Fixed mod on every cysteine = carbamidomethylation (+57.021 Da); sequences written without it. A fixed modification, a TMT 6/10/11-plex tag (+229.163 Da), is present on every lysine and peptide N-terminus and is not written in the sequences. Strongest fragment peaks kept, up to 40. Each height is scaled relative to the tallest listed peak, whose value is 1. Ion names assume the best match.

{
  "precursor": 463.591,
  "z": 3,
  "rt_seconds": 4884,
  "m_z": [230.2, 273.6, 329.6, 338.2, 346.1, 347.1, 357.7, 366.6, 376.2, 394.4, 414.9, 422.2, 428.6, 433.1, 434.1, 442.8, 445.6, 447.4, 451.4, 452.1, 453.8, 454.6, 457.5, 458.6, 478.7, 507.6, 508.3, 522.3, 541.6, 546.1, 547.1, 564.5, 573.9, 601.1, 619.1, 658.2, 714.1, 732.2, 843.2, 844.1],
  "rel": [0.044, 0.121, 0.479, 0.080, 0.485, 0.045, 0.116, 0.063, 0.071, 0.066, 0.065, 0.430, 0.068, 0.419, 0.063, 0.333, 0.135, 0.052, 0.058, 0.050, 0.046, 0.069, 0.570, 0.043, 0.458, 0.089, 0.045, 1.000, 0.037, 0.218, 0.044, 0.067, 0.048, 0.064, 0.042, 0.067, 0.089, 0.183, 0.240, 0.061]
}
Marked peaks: 346.1 = y3, 433.1 = y4, 546.1 = y5, 273.6 = y5²⁺, 338.2 = y6²⁺, 601.1 = b3, 714.1 = b4, 357.7 = b4²⁺, 843.2 = b5, 422.2 = b5²⁺, 478.7 = b6²⁺, 522.3 = b7²⁺, 457.5 = p-H2O³⁺, 434.1 = y4 iso1, 547.1 = y5 iso1, 844.1 = b5 iso1
Sequence: LEELELSGNR (prob. 99%)
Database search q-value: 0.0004 | Measured neutral mass: 1387.751 Da

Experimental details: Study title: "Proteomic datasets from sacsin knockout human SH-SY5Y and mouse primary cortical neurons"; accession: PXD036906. The sample was taken from Mus musculus. The sample was digested using trypsin. Which fragmentation method? CID. Low-resolution MS/MS; allow 0.5 m/z on fragment masses.